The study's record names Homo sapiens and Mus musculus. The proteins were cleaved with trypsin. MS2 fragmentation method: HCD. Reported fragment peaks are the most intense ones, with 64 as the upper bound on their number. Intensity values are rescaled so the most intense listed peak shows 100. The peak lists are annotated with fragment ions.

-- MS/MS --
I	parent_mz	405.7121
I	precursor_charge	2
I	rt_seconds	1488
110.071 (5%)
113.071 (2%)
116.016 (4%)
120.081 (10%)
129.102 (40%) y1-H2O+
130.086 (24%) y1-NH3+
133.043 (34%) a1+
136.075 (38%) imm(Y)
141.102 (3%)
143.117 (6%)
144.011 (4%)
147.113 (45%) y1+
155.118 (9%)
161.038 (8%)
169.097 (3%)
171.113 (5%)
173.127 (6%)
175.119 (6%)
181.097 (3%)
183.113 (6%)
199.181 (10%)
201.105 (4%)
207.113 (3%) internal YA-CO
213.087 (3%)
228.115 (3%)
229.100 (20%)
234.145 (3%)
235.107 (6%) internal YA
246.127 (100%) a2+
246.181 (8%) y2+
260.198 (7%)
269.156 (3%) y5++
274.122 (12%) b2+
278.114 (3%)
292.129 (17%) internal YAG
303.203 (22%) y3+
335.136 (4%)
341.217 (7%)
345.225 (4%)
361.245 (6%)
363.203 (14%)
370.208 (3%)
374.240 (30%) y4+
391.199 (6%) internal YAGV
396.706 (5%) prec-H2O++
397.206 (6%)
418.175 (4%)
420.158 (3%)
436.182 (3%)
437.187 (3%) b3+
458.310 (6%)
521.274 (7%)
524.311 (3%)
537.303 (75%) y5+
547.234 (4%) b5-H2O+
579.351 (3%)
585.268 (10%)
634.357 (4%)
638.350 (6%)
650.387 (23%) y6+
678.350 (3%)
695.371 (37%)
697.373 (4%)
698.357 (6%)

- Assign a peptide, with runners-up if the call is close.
    C[+57.0215]LYAGVK: 99%

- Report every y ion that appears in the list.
  y1, y2, y3, y4, y5 and y6.

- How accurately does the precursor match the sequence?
  Theoretical m/z 405.7126; mass error -1.1 ppm.